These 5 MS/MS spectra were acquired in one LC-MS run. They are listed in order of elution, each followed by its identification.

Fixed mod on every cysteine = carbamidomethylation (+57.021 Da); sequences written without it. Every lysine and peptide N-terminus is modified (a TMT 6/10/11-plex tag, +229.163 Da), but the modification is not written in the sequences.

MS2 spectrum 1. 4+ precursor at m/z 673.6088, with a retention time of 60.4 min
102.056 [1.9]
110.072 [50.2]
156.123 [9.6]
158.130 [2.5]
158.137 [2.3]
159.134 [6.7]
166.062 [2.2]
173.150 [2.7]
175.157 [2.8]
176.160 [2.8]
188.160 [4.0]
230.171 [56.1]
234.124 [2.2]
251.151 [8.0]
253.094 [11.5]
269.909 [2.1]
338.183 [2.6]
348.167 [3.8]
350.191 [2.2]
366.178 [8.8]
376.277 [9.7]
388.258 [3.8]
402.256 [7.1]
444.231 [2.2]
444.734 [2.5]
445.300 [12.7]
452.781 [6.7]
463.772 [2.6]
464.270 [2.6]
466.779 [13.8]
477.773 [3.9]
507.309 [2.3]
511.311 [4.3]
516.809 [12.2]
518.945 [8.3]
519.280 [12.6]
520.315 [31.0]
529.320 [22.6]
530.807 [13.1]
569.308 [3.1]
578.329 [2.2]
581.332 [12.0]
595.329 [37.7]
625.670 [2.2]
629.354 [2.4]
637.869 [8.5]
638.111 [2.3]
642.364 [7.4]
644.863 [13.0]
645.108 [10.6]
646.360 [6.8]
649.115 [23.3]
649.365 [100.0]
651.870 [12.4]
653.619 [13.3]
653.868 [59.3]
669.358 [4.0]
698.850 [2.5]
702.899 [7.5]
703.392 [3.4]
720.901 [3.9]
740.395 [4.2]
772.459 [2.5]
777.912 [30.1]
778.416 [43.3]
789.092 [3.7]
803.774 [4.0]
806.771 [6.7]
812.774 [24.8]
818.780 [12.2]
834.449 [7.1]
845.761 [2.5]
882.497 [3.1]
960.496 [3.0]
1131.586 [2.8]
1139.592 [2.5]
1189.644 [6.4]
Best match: SKEEQELHDIHSTRS(ph)K [90%]
Monoisotopic mass: 2690.3997 Da
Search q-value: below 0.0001
Precursor neutral mass: 2690.406 Da
Interpreted peaks: y1 = 376.277 | y3++ = 350.191 | y5++ = 444.231 | y7++ = 569.308 | b3++ = 402.256 | b4++ = 466.779 | b5++ = 530.807 | b6 = 1189.644 | b6++ = 595.329 | b7++ = 651.870 | b9++ = 777.912 | b9+++ = 518.945 | b10++ = 834.449 | y2-H3PO4 = 445.300 | y6-H3PO4++ = 463.772 | y7-H3PO4++ = 520.315 | y9-H3PO4++ = 646.360 | y10-H3PO4++ = 702.899 | y14-H3PO4++ = 960.496 | p-H3PO4++++ = 649.115 | p-NH3++++ = 669.358 | internal-IHS = 338.183 | internal-LHD = 366.178 | imm(E) = 102.056 | imm(H) = 110.072 | whole tag = 230.171 | y6-H3PO4++ iso1 = 464.270 | b9+++ iso1 = 519.280 | b9++ iso1 = 778.416

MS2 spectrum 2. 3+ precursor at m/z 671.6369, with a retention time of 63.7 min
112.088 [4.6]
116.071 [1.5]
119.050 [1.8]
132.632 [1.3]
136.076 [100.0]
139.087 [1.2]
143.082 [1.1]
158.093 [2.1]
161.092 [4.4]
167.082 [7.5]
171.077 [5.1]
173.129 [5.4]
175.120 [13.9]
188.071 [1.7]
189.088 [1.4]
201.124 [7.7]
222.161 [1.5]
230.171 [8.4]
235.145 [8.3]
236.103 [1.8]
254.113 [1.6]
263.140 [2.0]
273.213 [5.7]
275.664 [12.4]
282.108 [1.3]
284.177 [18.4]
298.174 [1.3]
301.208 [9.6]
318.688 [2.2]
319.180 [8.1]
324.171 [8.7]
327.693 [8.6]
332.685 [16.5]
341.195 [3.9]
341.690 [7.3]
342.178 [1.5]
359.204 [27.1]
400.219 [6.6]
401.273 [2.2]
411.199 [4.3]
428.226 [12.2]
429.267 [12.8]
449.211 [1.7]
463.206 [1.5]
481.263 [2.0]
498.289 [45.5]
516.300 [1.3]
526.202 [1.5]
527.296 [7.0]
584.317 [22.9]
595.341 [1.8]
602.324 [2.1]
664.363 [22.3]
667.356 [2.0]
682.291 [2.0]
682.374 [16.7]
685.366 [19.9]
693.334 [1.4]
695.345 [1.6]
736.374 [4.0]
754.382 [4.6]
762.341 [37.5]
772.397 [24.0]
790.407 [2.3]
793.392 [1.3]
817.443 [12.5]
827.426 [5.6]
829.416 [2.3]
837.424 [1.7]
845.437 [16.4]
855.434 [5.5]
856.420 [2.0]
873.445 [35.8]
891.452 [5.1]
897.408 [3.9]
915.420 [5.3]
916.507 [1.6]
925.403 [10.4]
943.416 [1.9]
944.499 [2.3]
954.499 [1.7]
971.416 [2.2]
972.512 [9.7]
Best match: AQS(ph)PSYVTSTGVS(ph)PSR [98%]
Monoisotopic mass: 2011.8856 Da
Precursor neutral mass: 2011.889 Da
Interpreted peaks: y1 = 175.120 | y3 = 359.204 | y4 = 526.202 | y6 = 682.291 | y9 = 971.416 | b1 = 301.208 | b2 = 429.267 | b6 = 943.416 | y1-NH3 = 158.093 | y3-H2O = 341.195 | y3-NH3 = 342.178 | y4-H3PO4 = 428.226 | y5-H3PO4 = 527.296 | y6-H3PO4 = 584.317 | y7-H3PO4 = 685.366 | y8-H3PO4 = 772.397 | y9-H3PO4 = 873.445 | y10-H3PO4 = 972.512 | b3-H3PO4 = 498.289 | b4-H3PO4 = 595.341 | b5-H3PO4 = 682.374 | b5-H2O = 762.341 | b6-H3PO4 = 845.437 | b6-H2O = 925.403 | b7-H3PO4 = 944.499 | a1 = 273.213 | a2 = 401.273 | a6 = 915.420 | internal-TS-CO = 161.092 | internal-TS-H2O = 171.077 | internal-VT-CO = 173.129 | internal-TS = 189.088 | internal-VT = 201.124 | internal-YV-CO = 235.145 | internal-YV = 263.140 | imm(R-NH3) = 112.088 | imm(Y) = 136.076 | whole tag = 230.171

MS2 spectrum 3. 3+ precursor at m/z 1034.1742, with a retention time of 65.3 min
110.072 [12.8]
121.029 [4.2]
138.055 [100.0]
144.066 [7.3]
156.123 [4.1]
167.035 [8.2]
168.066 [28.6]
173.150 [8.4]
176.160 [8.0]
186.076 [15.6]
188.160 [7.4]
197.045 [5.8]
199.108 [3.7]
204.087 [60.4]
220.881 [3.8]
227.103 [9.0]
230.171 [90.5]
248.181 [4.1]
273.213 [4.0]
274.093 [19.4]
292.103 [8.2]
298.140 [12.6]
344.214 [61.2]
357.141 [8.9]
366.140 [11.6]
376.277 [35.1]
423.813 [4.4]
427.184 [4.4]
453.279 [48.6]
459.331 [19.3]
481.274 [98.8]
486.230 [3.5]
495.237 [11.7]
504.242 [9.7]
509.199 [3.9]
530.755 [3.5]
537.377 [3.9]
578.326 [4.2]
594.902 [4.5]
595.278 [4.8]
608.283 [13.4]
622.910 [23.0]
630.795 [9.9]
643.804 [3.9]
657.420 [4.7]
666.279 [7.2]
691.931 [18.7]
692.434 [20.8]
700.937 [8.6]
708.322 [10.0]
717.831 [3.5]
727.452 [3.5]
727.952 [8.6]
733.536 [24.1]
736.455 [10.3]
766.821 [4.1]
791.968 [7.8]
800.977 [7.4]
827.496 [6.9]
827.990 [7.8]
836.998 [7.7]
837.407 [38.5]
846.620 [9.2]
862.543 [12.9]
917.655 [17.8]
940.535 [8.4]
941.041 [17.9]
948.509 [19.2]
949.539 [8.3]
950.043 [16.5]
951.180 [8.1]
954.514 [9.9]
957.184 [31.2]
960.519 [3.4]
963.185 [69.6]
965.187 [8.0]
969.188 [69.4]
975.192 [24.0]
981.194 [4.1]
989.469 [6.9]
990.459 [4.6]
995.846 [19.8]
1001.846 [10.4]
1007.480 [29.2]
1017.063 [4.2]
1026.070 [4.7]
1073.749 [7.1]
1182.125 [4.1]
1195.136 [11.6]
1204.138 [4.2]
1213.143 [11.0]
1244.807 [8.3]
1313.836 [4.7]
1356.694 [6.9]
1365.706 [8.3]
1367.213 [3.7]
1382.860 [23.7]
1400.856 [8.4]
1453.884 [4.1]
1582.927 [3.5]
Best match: NHPGSDTS(ph)PEAEASS(ph)GGGGVALKK [85%]; alternatively NHPGSDT(ph)SPEAEASS(ph)GGGGVALKK [15%]
Same sequence; the site is what is uncertain.
Monoisotopic mass: 3099.4884 Da
Precursor neutral mass: 3099.501 Da
Interpreted peaks (best match): y1 = 376.277 | y2 = 733.536 | y3 = 846.620 | y3++ = 423.813 | y4 = 917.655 | y4++ = 459.331 | y6 = 1073.749 | y6++ = 537.377 | y9 = 1244.807 | y9++ = 622.910 | b1 = 344.214 | b2 = 481.274 | b3 = 578.326 | b6 = 837.407 | b10++ = 666.279 | y10-H3PO4 = 1313.836 | y10-H3PO4++ = 657.420 | y11-H3PO4 = 1400.856 | y11-H3PO4++ = 700.937 | y12-H3PO4++ = 736.455 | y13-H3PO4++ = 800.977 | y16-H3PO4++ = 949.539 | b8-H3PO4 = 1007.480 | b8-H3PO4++ = 504.242 | a2 = 453.279 | internal-PEA = 298.140 | internal-PGSD = 357.141 | internal-PEAE = 427.184 | imm(H) = 110.072 | whole tag = 230.171 | y16-H3PO4++ iso1 = 950.043

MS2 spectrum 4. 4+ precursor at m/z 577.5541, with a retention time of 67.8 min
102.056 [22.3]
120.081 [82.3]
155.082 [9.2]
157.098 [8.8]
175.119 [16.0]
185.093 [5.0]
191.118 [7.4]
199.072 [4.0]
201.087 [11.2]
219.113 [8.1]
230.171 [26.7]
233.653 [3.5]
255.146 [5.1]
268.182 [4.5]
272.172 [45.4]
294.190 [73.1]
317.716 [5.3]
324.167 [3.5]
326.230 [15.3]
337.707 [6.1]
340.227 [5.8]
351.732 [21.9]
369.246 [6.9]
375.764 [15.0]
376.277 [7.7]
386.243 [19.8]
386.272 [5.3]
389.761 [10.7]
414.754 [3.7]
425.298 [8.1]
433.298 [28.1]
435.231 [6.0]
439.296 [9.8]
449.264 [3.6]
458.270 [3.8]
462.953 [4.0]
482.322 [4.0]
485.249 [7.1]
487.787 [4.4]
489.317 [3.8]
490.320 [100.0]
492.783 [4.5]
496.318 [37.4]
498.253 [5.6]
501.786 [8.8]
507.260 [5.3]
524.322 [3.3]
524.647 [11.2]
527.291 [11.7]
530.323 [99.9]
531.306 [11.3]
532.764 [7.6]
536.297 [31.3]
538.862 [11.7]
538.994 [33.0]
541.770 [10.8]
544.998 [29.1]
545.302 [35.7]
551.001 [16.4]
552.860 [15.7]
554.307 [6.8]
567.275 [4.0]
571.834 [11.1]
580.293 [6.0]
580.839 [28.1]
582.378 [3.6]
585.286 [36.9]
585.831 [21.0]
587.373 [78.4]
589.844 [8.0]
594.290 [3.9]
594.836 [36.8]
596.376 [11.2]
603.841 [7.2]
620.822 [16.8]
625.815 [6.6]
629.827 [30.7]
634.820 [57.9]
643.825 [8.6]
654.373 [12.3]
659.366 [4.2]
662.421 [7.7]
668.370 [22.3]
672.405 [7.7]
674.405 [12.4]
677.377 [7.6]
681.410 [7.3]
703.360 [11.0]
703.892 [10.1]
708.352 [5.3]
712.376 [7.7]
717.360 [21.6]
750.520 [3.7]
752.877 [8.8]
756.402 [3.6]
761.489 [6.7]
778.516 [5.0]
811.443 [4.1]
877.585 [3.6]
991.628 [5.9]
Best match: KDS(ph)GSSSVFAESPGGK [99%]
Monoisotopic mass: 2306.1764 Da
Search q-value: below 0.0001
Precursor neutral mass: 2306.187 Da
Interpreted peaks: y1 = 376.277 | y2 = 433.298 | y3 = 490.320 | y4 = 587.373 | y4++ = 294.190 | y5 = 674.405 | y5++ = 337.707 | b2++ = 351.732 | b3++ = 435.231 | b5++ = 507.260 | b7++ = 594.290 | b8++ = 643.825 | b9++ = 717.360 | b10++ = 752.877 | b3-H3PO4++ = 386.243 | b4-H3PO4++ = 414.754 | b5-H3PO4++ = 458.270 | b5-H2O++ = 498.253 | b6-H3PO4++ = 501.786 | b6-H2O++ = 541.770 | b7-H3PO4++ = 545.302 | b7-H2O++ = 585.286 | b8-H3PO4++ = 594.836 | b8-H2O++ = 634.820 | b9-H3PO4++ = 668.370 | b9-H2O++ = 708.352 | b10-H3PO4++ = 703.892 | internal-PG = 155.082 | internal-SP-CO = 157.098 | internal-SP = 185.093 | internal-FA-CO = 191.118 | internal-AE = 201.087 | internal-FA = 219.113 | imm(E) = 102.056 | imm(F) = 120.081 | whole tag = 230.171

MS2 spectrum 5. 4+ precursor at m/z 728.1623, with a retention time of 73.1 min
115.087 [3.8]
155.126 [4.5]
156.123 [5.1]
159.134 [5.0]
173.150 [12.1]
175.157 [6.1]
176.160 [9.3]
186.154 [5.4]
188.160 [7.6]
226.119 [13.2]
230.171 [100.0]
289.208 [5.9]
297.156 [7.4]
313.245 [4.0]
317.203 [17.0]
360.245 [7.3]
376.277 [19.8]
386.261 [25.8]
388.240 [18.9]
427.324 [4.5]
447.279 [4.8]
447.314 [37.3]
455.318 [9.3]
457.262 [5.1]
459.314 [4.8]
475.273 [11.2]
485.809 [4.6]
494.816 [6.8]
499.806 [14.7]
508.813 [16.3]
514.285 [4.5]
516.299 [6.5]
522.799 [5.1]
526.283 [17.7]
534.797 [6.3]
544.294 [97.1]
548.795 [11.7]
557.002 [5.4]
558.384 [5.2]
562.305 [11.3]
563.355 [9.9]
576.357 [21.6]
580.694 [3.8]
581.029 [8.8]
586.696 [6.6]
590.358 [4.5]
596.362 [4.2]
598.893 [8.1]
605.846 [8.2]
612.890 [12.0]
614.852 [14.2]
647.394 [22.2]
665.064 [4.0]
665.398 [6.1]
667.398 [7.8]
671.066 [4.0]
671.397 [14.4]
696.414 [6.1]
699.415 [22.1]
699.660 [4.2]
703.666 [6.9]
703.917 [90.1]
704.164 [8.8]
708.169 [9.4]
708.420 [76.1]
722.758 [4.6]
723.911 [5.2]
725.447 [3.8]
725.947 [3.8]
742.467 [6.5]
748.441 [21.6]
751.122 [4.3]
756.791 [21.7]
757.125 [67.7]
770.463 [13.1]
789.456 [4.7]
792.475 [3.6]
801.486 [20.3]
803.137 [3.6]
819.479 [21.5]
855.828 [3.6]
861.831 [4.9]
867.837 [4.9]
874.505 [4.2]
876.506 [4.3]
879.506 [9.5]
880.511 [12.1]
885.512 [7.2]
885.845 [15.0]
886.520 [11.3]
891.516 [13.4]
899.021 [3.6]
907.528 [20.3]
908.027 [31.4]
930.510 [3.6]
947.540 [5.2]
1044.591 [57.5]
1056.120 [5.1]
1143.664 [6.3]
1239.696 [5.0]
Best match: SASS(ph)PKPDTKVPQATAEAK [95%]
Monoisotopic mass: 2908.6082 Da
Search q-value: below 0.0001
Precursor neutral mass: 2908.620 Da
Interpreted peaks: y1 = 376.277 | y2 = 447.314 | y3 = 576.357 | y4 = 647.394 | y5 = 748.441 | y6 = 819.479 | y7 = 947.540 | y8 = 1044.591 | y8++ = 522.799 | y9 = 1143.664 | y11++ = 801.486 | y13++ = 907.528 | y15+++ = 756.791 | b1 = 317.203 | b2 = 388.240 | b3 = 475.273 | b6++ = 548.795 | y7-NH3 = 930.510 | y8-NH3++ = 514.285 | y11-H2O++ = 792.475 | y13-NH3++ = 899.021 | b3-H2O = 457.262 | b4-H3PO4 = 544.294 | b6-H3PO4++ = 499.806 | b8-H3PO4++ = 605.846 | a1 = 289.208 | a2 = 360.245 | a3 = 447.279 | p-H3PO4++++ = 703.666 | p-NH3++++ = 723.911 | internal-PQA = 297.156 | internal-TKV = 558.384 | internal-PKPD = 667.398 | internal-KPDT = 671.397 | internal-PDTKV = 770.463 | whole tag = 230.171 | y13++ iso1 = 908.027

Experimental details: Sample source (organism): Mus musculus. Conditions of this sample: method: TMT labelled, phosphopeptide enrichment, LC-MS/MS. Digestion was done with trypsin. Fragmentation method: HCD.